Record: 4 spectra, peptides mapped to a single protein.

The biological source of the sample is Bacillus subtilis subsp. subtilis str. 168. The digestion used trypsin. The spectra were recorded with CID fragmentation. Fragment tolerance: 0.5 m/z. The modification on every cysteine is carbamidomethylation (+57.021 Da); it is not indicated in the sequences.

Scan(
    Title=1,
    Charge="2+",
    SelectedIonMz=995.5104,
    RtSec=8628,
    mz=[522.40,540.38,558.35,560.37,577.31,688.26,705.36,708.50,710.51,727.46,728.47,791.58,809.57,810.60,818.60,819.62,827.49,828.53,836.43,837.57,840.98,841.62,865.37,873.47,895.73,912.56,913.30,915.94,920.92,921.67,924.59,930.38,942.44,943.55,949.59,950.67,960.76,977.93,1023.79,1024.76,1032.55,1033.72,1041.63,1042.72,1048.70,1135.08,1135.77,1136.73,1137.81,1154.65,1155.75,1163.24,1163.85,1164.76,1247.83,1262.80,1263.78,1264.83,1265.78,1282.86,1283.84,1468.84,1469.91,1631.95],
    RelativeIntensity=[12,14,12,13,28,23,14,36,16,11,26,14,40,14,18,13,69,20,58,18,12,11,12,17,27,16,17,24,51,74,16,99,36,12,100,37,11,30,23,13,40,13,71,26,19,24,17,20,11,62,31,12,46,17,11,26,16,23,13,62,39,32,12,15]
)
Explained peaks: y(4) 522.40, y(6) 708.50, y(7) 836.43, y(8) 949.59, y(9) 1048.70, y(10) 1163.85, y(11) 1262.80, y(16)(2+) 895.73, b(5) 558.35, b(7) 728.47, b(8) 827.49, b(9) 942.44, b(10) 1041.63, b(11) 1154.65, b(12) 1282.86, b(14) 1468.84, b(15) 1631.95, y(7)-H2O 818.60, b(5)-H2O 540.38, b(7)-H2O 710.51, b(8)-H2O 809.57, b(9)-H2O 924.59, b(11)-H2O 1136.73, b(12)-H2O 1264.83, b(8)-H2O iso1 810.60, b(8) iso1 828.53, y(7) iso1 837.57, b(9) iso1 943.55, y(8) iso1 950.67, b(10) iso1 1042.72, b(11)-H2O iso1 1137.81, b(11) iso1 1155.75, y(10) iso1 1164.76, y(11) iso1 1263.78, b(12) iso1 1283.84, b(14) iso1 1469.91
First choice: EANKDGLVDVLQGEYNLL, probability 99%

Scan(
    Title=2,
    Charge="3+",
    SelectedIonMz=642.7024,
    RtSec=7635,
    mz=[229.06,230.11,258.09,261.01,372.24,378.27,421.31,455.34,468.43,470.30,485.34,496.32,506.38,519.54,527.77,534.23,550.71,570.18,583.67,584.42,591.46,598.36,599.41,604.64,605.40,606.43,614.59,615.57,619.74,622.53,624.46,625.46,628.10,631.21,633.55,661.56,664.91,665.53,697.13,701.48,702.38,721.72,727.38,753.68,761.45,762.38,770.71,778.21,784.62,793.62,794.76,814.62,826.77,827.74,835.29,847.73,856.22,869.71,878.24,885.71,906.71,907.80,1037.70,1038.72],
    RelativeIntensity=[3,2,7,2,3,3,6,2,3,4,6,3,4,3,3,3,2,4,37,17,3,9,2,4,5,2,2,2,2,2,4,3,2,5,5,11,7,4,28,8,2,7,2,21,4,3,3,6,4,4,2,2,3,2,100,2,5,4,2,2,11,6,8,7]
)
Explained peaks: y(4) 372.24, y(5) 485.34, y(6) 598.36, y(9)(2+) 470.30, y(11)(2+) 583.67, y(12)(2+) 661.56, y(13)(2+) 697.13, y(14)(2+) 753.68, y(15)(2+) 835.29, b(3) 421.31, b(4) 534.23, b(5) 605.40, b(6) 761.45, b(11)(2+) 664.91, y(6) iso1 599.41, b(5) iso1 606.43
First choice: AWYLARPEIDILIPGAK, probability 99%

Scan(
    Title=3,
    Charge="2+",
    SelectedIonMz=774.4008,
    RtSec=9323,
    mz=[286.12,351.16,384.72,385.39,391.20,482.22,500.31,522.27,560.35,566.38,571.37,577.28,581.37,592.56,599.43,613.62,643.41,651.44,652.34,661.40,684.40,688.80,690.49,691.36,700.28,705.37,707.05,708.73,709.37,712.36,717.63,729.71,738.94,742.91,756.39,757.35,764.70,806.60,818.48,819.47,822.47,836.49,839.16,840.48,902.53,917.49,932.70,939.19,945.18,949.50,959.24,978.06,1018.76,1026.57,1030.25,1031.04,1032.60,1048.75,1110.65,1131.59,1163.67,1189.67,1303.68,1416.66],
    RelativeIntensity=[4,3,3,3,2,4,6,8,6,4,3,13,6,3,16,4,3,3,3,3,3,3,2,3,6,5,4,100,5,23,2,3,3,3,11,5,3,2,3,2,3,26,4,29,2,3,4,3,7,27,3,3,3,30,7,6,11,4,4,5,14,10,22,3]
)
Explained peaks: y(4) 522.27, y(5) 651.44, y(7) 836.49, y(8) 949.50, y(9) 1048.75, y(10) 1163.67, b(3) 286.12, b(4) 385.39, b(5) 500.31, b(6) 599.43, b(7) 712.36, b(8) 840.48, b(10) 1026.57, b(11) 1189.67, b(12) 1303.68, b(13) 1416.66, y(6)-H2O 690.49, y(6)-NH3 691.36, y(7)-H2O 818.48, b(5)-H2O 482.22, b(6)-H2O 581.37, b(8)-H2O 822.47, a(6) 571.37
First choice: DGLVDVLQGEYNLL, probability 99%

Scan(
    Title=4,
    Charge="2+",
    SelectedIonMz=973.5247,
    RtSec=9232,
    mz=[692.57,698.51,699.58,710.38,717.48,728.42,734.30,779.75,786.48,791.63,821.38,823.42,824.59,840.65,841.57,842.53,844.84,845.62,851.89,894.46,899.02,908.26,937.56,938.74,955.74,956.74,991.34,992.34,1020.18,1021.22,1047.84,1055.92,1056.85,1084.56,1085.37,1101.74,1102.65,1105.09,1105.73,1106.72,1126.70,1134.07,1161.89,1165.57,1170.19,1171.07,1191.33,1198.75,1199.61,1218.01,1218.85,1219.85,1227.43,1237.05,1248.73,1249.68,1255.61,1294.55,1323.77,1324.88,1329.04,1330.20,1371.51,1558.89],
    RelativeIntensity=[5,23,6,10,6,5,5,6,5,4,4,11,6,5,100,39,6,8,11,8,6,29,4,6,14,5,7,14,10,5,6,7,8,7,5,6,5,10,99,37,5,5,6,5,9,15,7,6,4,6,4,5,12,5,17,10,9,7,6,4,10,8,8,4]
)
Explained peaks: y(7) 698.51, y(8) 845.62, y(10) 1105.73, b(6) 728.42, b(7) 841.57, b(9) 1101.74, b(10) 1248.73, b(16)(2+) 908.26, b(6)-H2O 710.38, b(7)-H2O 823.42, b(9)-NH3 1084.56, y(7) iso1 699.58, b(7) iso1 842.53, b(9)-NH3 iso1 1085.37, y(10) iso1 1106.72, b(10) iso1 1249.68
First choice: EHNISFIPYFPLVSGLL, probability 99%

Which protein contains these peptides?
Aldo-keto reductase IolS (iolS, P46336).

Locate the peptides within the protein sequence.
EANKDGLVDVLQGEYNLL (164-181), DGLVDVLQGEYNLL (168-181), EHNISFIPYFPLVSGLL (195-211), AWYLARPEIDILIPGAK (265-281).

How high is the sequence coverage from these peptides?
Coverage: 52 of 310 residues, 17%.